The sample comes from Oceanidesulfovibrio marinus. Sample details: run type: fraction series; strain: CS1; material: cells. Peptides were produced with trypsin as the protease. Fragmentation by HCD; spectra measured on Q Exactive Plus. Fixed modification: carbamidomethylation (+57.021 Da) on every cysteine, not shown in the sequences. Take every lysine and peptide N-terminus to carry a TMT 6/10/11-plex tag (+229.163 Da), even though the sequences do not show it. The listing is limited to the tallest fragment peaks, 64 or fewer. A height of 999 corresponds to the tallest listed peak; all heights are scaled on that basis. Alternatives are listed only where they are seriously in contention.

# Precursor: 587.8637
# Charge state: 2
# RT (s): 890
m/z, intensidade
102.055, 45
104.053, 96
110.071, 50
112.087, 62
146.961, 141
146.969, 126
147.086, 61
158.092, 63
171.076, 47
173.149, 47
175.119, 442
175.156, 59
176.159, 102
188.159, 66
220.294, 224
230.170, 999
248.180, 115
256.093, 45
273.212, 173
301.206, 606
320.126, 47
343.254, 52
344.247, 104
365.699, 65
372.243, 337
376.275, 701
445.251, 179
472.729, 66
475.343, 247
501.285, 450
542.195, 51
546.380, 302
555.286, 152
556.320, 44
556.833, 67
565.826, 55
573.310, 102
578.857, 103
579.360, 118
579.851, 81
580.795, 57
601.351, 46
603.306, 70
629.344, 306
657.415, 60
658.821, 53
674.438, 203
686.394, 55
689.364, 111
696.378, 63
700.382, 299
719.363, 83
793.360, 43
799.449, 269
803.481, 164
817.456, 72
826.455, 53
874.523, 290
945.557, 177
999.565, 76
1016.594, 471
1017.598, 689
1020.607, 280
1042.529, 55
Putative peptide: AAEQAVK (0.99)
Modified residues: only the fixed ones
Molecular formula: C46[13C]8H93N11[15N]2O15
Theoretical neutral mass: 1173.7123 Da
Precursor error: +0.5 ppm
Measured neutral mass: 1173.713 Da
Assigned peaks:
m/z 102.055: E immonium
m/z 230.170: whole tag
m/z 273.212: a1
m/z 301.206: b1
m/z 344.247: a2
m/z 372.243: b2
m/z 376.275: y1
m/z 475.343: y2
m/z 501.285: b3
m/z 546.380: y3
m/z 578.857: parent-18(2+)
m/z 579.360: parent-18(2+) M+1
m/z 601.351: a4
m/z 629.344: b4
m/z 657.415: y4-17
m/z 674.438: y4
m/z 700.382: b5
m/z 799.449: b6
m/z 803.481: y5
m/z 874.523: y6